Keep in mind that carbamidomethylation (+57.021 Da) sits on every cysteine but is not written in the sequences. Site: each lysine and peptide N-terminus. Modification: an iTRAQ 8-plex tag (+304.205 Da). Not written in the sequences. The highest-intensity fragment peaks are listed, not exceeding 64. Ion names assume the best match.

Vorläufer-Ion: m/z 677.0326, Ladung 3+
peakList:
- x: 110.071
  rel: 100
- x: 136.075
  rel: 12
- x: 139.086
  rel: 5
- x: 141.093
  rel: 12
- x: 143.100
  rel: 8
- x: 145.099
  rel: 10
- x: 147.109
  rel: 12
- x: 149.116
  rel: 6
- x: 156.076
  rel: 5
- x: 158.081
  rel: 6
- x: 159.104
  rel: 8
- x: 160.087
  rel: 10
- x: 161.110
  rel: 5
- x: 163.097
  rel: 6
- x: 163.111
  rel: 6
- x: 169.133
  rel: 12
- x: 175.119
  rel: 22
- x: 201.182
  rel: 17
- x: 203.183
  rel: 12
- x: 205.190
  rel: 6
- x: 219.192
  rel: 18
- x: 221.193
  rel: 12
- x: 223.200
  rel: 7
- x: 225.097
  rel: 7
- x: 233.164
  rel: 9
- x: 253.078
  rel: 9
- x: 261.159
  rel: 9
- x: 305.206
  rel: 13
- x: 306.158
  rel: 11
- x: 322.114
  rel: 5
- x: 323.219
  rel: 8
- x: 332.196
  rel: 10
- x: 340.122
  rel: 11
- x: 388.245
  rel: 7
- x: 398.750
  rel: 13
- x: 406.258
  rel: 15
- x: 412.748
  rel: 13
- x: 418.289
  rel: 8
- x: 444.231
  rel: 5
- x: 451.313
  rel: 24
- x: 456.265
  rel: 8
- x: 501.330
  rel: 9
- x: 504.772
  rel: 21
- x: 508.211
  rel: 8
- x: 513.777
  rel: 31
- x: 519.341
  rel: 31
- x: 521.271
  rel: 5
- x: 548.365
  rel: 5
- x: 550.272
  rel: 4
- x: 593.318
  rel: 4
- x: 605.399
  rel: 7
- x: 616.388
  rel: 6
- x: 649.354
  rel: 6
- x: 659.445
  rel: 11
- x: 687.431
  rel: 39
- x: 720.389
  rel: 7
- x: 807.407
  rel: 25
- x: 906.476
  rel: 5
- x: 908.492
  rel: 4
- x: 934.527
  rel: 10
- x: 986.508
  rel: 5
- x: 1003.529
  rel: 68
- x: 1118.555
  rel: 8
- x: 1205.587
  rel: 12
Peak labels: 175.119 -> y1+ +R | 550.272 -> y4+ +NFN | 807.407 -> y7+ +SAV | 906.476 -> y8+ +V | 1003.529 -> y9+ +P | 1118.555 -> y10+ +D | 1205.587 -> y11+ +S | 406.258 -> b1+ +T | 519.341 -> b2+ +L | 687.431 -> b4+ +PA | 412.748 -> b5++ +H | 456.265 -> b6++ +S | 513.777 -> b7++ +D | 986.508 -> y9-NH3+ | 501.330 -> b2-H2O+ | 504.772 -> b7-H2O++ | 225.097 -> int(HS) | 306.158 -> int(PAH) | 322.114 -> int(HSD-H2O) | 340.122 -> int(HSD) | 508.211 -> int(PAHSD) | 110.071 -> imm(H)
Likeliest peptide: TLPAHSDPVSAVNFNR
Probability correct: 99%
Competing matches: nothing close
Modifications: only the fixed ones
Chemical formula: C82[13C]7H141N26[15N]O27
Precursor mass error: +3.2 ppm
Explained intensity: 55%
Backbone bonds with an ion: 10 of 15
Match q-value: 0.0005

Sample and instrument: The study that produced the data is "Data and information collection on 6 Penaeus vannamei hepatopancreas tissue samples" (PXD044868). Species: Penaeus vannamei. Conditions of this sample: material: hepatopancreas; treatment: white spot syndrome virus infection; time: 12 h post infection. Peptides were generated by digestion with trypsin. The measurements were made on Q Exactive HF.